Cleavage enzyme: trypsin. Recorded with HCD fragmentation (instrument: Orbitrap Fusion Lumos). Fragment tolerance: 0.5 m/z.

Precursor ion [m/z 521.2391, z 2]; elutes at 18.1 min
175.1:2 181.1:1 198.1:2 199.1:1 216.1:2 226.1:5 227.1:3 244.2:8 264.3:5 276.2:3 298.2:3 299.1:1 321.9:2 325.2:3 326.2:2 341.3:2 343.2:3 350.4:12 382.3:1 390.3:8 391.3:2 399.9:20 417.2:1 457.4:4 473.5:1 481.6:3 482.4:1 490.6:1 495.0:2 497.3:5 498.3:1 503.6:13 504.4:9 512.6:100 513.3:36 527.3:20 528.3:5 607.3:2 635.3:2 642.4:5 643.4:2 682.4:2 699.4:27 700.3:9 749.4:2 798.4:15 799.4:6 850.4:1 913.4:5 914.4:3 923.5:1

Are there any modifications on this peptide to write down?
No, none.

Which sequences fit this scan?
- QDVGDHNTR [0.99]

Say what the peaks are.
175.1  y1
276.2  y2
390.3  y3
527.3  y4
264.3  y4++
642.4  y5
321.9  y5++
699.4  y6
350.4  y6++
798.4  y7
399.9  y7++
913.4  y8
457.4  y8++
244.2  b2
343.2  b3
226.1  b2-H2O
325.2  b3-H2O
497.3  b5-H2O
635.3  b6-NH3
512.6  prec-H2O++
391.3  y3 13C
528.3  y4 13C
643.4  y5 13C
700.3  y6 13C
799.4  y7 13C
914.4  y8 13C

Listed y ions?
y1, y2, y3, y4, y5, y6, y7 and y8.